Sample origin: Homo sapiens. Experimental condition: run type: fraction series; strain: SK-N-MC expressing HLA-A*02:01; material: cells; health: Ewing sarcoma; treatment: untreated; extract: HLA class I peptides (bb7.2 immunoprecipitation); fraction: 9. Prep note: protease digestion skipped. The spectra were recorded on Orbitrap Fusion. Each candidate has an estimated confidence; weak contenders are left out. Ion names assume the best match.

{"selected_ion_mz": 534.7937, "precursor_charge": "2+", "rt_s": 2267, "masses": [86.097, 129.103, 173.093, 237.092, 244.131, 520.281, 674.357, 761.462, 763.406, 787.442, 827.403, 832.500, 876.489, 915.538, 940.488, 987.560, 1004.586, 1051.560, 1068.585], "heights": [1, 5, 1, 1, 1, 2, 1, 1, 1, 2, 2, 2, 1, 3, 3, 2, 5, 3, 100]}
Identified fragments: y2 (237.092); y7 (827.403); y8 (940.488); b6 (761.462); b7 (832.500); y2-64 (173.093); y3-64 (244.131); y5-64 (520.281); y7-64 (763.406); y8-64 (876.489); b8-64 (915.538); prec (1068.585); imm(L/I) (86.097)
Proposed sequence: KLDKYIAM[+15.9949]A - more likely than not, 70%; alternatively KLKEVFSM[+15.9949]A - less likely, 20%
The fragments do not clearly separate these candidates.
Observed mass: 1067.573 Da